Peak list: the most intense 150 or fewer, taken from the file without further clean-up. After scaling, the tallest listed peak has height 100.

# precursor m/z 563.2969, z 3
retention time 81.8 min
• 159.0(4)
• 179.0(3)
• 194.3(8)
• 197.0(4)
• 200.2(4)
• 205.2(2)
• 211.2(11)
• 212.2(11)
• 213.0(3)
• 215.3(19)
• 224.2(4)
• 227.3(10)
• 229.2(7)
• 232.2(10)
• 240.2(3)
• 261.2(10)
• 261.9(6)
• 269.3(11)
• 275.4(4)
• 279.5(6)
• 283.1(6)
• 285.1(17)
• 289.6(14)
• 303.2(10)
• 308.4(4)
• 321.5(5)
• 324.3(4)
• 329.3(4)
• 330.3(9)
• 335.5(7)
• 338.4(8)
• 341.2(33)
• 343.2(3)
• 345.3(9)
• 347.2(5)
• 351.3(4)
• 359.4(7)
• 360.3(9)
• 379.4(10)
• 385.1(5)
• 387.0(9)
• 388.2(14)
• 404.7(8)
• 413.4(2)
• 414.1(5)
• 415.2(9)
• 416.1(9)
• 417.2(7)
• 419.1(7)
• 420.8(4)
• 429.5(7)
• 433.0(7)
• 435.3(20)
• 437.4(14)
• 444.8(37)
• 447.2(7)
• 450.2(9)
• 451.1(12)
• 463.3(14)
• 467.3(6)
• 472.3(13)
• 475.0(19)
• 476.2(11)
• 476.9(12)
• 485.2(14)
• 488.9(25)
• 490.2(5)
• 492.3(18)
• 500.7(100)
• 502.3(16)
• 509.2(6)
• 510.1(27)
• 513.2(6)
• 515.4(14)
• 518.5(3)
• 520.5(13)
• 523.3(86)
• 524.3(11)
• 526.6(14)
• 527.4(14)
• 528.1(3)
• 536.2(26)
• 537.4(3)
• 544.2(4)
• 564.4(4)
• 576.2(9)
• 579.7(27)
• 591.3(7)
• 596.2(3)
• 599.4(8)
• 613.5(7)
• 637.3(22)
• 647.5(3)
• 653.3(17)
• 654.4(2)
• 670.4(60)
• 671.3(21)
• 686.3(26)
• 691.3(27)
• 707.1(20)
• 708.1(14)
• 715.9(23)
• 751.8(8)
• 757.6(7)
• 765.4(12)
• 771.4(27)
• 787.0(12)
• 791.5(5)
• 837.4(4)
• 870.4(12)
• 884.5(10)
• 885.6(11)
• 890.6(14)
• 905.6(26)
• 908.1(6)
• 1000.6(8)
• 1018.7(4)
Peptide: ASVTGQFLTLFYANR
Estimated confidence: 99%
PTMs: none; Elemental formula: C78H118N20O22; Calculated mass: 1686.8730 Da; Precursor error: -2.4 ppm; Share of listed intensity explained: 34%; Organism: Sus scrofa; Measured neutral mass: 1686.869 Da
Peak assignments:
ion	m/z
b10-18^2	500.7
y4	523.3
y5	670.4
b4-18	341.2
b10^2	510.1
b7	691.3
b9	905.6
y12^2	715.9
y5+i	671.3
y5-17	653.3
y13^2 or y6-18	765.4
y4+i	524.3
y7	884.5
y3	360.3
b5	416.1
b6	544.2
b2	159.0
b10	1018.7
b3-18	240.2
y5-17+i	654.4

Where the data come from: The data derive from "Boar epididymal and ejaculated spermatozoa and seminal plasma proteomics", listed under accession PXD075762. The sample material stems from Sus scrofa domesticus. The sample: strain: Pietrain; material: epididymal spermatozoa; health: mature fertile; fraction: gel band 14; extract: SDS extraction, SDS-PAGE in-gel tryptic digest. Digested with trypsin. The fragmentation method was CID, and the measurements were made on LTQ Orbitrap Velos. Fragments were measured at unit resolution, so match them within 0.5 m/z.